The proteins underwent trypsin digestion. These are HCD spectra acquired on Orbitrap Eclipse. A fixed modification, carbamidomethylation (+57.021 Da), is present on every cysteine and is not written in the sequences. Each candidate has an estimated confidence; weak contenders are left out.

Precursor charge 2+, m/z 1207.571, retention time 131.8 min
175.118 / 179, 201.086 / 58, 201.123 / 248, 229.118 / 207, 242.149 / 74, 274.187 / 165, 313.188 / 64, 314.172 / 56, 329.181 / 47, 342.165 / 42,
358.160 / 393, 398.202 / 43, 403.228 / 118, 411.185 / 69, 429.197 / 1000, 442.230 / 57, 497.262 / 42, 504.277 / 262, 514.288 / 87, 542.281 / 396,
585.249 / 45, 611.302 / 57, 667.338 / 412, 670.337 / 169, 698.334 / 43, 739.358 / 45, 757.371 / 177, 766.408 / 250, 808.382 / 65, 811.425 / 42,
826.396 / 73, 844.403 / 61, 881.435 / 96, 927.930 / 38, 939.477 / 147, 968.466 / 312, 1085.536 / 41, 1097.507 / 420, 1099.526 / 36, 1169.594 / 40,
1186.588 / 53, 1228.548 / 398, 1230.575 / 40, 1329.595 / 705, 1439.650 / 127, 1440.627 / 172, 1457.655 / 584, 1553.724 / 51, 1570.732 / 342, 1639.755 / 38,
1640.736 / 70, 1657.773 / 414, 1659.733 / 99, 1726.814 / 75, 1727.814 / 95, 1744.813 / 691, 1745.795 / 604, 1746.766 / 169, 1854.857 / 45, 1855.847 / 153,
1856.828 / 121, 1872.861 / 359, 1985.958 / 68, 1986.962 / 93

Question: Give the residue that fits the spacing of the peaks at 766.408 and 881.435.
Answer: A gap of 115.027 fits aspartate (D), residue mass 115.027.

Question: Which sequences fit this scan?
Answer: DIEALQSSLQTMESDVYTEVR (0.99)

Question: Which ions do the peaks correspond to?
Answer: y1+ at 175.118; y2+ at 274.187; y3+ at 403.228; y4+ at 504.277; y5+ at 667.338; y6+ at 766.408; y7+ at 881.435; y8+ at 968.466; y9+ at 1097.507; y10+ at 1228.548; y11+ at 1329.595; y12+ at 1457.655; y13+ at 1570.732; y14+ at 1657.773; y15+ at 1744.813; y16+ at 1872.861; y17+ at 1985.958; b2+ at 229.118; b3+ at 358.160; b4+ at 429.197; b5+ at 542.281; b6+ at 670.337; b7+ at 757.371; b8+ at 844.403; b10+ at 1085.536; b11+ at 1186.588; y12-H2O+ at 1439.650; y12-NH3+ at 1440.627; y13-NH3+ at 1553.724; y14-H2O+ at 1639.755; y14-NH3+ at 1640.736; y16-H2O+ at 1854.857; y16-NH3+ at 1855.847; y16-H2O++ at 927.930; b4-H2O+ at 411.185; b7-H2O+ at 739.358; b8-H2O+ at 826.396; b9-H2O+ at 939.477; a2+ at 201.123; a5+ at 514.288; internal EA at 201.086; internal LQ at 242.149; internal ALQ at 313.188; internal IEA at 314.172; internal LQS at 329.181; internal EALQ at 442.230; y17+ isotope at 1986.962